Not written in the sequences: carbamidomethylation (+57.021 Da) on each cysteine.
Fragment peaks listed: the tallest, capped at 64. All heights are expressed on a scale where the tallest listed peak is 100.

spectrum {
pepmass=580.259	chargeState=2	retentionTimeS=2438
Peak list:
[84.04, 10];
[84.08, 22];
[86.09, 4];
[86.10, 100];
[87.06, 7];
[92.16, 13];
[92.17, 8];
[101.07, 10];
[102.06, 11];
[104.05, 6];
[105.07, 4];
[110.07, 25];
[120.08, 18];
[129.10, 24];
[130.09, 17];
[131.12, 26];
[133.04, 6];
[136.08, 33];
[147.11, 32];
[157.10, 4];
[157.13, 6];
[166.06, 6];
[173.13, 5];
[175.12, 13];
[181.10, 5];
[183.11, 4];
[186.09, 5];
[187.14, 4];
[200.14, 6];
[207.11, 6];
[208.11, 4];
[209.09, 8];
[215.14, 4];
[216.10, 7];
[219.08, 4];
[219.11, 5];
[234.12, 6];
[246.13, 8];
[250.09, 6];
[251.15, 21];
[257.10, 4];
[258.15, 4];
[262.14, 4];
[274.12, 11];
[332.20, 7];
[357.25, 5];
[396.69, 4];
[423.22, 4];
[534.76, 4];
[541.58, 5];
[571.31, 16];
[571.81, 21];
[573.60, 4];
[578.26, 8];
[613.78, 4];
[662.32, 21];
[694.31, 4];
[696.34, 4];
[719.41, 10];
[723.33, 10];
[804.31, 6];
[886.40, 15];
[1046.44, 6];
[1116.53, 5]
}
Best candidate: LCYNADFEK
Confidence in the match: very high, 99%
Matched intensity: 48%
Bonds covered: 5 of 8
Species: Mus musculus
Peak annotations: 84.04 imm E-H2O; 84.08 imm K-NH3; 86.10 imm L/I; 87.06 imm N; 102.06 imm E; 120.08 imm F; 129.10 y1-H2O; 130.09 y1-NH3; 133.04 imm C(cam); 136.08 imm Y; 147.11 y1; 246.13 a2; 258.15 y2-H2O; 274.12 b2; 423.22 y3; 723.33 y6; 886.40 y7; 1046.44 y8

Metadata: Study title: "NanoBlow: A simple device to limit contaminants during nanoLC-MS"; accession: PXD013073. Organism(s): Mus musculus. The proteins had been digested by trypsin. Spectra were recorded on Q Exactive using HCD fragmentation.